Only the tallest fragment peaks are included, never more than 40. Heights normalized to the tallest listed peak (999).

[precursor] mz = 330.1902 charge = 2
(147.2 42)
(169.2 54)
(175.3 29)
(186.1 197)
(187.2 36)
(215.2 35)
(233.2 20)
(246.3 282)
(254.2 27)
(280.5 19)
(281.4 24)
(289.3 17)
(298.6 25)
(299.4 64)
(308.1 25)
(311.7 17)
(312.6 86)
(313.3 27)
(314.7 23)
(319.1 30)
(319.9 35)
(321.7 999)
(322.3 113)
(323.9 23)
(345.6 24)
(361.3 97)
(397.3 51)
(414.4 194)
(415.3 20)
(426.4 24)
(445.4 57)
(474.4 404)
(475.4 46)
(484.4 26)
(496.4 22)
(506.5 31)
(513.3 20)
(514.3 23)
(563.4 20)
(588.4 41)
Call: GAGLDVK (very likely)
Modified residues: none
Chemical formula: C28H50N8O10
Calculated monoisotopic mass: 658.3650 Da
Matched intensity: 40%
Protein match: Voltage-dependent L-type calcium channel subunit alpha-1S (CACNA1S, Q13698)
Organism: Homo sapiens
Precursor neutral mass: 658.366 Da
Assigned peaks: 147.2 (y1), 246.3 (y2), 361.3 (y3), 474.4 (y4), 186.1 (b3), 299.4 (b4), 414.4 (b5), 415.3 (b5 isotope), 475.4 (y4 isotope)

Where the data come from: Species of origin: Homo sapiens. The study maps monomethyl-arginine and asymmetric dimethyl-arginine sites at proteome level in colorectal cancer tissue. Tissue extracts from 10 patients with stage II and III disease were pooled, digested, and methylarginine peptides were enriched with either an MMA or an ADMA motif antibody kit. Each enrichment was analysed by replicate injections. Experimental condition: material: colon tumour tissue, pooled from 10 patients; clinical group: colorectal cancer stage II and III. Enzyme used for proteolysis: trypsin. Instrument = LTQ Orbitrap Velos; fragmentation = CID. MS2 resolution: low (0.5 m/z tolerance).